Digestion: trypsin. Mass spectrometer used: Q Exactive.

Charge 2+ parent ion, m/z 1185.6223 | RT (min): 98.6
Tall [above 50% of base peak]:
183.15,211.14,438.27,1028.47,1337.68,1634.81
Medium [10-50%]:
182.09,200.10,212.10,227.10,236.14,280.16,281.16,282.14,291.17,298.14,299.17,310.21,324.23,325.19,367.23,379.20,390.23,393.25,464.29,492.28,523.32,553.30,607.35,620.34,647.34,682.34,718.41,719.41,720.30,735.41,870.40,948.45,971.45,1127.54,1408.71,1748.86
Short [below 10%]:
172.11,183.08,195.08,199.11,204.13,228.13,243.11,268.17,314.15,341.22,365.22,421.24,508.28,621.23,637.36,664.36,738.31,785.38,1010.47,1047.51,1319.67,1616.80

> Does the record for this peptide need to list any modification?
Modifications to report: none.

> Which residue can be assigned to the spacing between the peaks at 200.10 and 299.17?
Subtraction gives 99.07, which matches the residue mass of valine (V) (99.07).

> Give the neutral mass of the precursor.
2369.230 Da, found by subtracting 1.00728 from the m/z and multiplying the difference by 2.

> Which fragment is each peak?
m/z 172.11: a2
m/z 182.09: b2-H2O
m/z 183.08: b2-NH3
m/z 183.15: internal PL-CO
m/z 199.11: internal PE-CO
m/z 200.10: b2
m/z 204.13: y2
m/z 211.14: internal PL
m/z 212.10: internal NP
m/z 227.10: internal PE
m/z 228.13: internal LN
m/z 268.17: internal AVP
m/z 281.16: b3-H2O
m/z 282.14: b3-NH3
m/z 291.17: y3
m/z 298.14: internal PEA
m/z 299.17: b3
m/z 310.21: internal VPL
m/z 324.23: internal PLL
m/z 325.19: internal LNP
m/z 341.22: internal LLN
m/z 367.23: internal PIVG
m/z 379.20: b4-NH3
m/z 390.23: y4
m/z 438.27: internal PLLN
m/z 492.28: b5-NH3
m/z 508.28: internal PEAPI
m/z 553.30: y5
m/z 607.35: internal PEAPIV
m/z 664.36: internal PLLNPE
m/z 682.34: y6
m/z 719.41: b7-NH3
m/z 870.40: y8
m/z 971.45: y9
m/z 1010.47: y10-H2O
m/z 1028.47: y10
m/z 1127.54: y11
m/z 1319.67: y13-H2O
m/z 1337.68: y13
m/z 1408.71: y14
m/z 1616.80: y16-H2O
m/z 1634.81: y16
m/z 1748.86: y17

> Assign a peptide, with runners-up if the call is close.
QAVPLLNPEAPIVGTGMEYVSGK
P(correct): 99%

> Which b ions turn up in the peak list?
b2 and b3.

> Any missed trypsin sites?
Count: 0.

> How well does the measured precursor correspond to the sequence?
The calculated m/z is 1185.6223, so the error is 0.0 ppm.

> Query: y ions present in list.
y2, y3, y4, y5, y6, y8, y9, y10, y11, y13, y14, y16 and y17.